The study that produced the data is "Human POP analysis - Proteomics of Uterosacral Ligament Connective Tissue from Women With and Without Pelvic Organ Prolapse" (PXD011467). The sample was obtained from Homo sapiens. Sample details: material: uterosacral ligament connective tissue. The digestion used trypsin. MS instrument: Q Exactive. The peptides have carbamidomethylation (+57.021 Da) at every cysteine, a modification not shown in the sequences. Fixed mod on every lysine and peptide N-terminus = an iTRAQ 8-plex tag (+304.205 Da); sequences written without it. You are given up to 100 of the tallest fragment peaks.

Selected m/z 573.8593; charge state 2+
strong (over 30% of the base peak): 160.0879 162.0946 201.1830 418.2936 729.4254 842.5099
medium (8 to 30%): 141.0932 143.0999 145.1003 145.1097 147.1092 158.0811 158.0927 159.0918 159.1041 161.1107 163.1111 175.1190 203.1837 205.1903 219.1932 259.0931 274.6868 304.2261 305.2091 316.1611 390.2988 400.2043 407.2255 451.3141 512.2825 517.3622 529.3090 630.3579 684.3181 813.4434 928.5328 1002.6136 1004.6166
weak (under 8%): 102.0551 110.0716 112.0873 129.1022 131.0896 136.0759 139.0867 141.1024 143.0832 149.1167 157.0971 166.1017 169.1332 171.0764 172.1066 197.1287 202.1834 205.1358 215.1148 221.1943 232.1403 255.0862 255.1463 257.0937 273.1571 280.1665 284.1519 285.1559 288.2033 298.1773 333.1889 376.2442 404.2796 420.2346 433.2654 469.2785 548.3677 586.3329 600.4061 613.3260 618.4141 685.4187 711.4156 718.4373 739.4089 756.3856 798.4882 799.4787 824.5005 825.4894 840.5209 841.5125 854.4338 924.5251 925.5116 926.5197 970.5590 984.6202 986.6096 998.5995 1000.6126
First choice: LVTPVTGR
ID confidence: 99%
Elemental formula: C44[13C]7H91N14[15N]O14; Theoretical neutral mass: 1145.7075 Da; Mass error: -3.0 ppm; Bonds covered: 6 of 7; Taxon: Homo sapiens; Precursor neutral mass: 1145.704 Da; Specificity: one end was not made by the enzyme; Residues the ladder does not order: P4-V5
Labelled peaks: 175.1190 -> y1, 232.1403 -> y2, 333.1889 -> y3, 529.3090 -> y5, 630.3579 -> y6, 729.4254 -> y7, 418.2936 -> b1, 517.3622 -> b2, 618.4141 -> b3, 158.0927 -> y1-NH3, 215.1148 -> y2-NH3, 316.1611 -> y3-NH3, 512.2825 -> y5-NH3, 613.3260 -> y6-NH3, 711.4156 -> y7-H2O, 600.4061 -> b3-H2O, 390.2988 -> a1, 280.1665 -> int. VTP-H2O, 298.1773 -> int. VTP, 112.0873 -> R-NH3 immonium